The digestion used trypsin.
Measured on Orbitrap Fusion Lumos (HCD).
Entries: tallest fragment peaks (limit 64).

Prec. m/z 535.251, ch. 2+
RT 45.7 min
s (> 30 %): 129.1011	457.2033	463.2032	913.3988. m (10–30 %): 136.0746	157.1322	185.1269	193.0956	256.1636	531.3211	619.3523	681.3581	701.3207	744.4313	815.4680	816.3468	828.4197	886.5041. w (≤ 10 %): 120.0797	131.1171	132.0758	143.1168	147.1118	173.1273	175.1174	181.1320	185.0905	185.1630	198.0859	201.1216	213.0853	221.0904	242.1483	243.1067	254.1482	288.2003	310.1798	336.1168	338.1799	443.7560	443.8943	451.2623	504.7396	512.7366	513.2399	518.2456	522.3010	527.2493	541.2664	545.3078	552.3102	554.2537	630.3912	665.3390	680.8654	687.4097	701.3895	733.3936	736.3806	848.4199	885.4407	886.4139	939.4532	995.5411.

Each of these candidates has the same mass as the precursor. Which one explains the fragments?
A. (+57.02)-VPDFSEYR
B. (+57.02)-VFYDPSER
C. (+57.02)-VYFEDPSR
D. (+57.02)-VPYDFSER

(+57.02)-VPDFSEYR, candidate A. The matched b and y ions number 8 for A, 3 for B, 3 for C and 5 for D.

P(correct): 0.85
Peak assignments: y7 (913.3988), a1 (129.1011), y7 2+ (457.2033), y6 (816.3468), y5 (701.3207), immonium Y (136.0746), y2 (338.1799), immonium F (120.0797), y1 (175.1174), y4 (554.2537), int(PD) (213.0853), int(PD-CO) (185.0905), b2 (254.1482)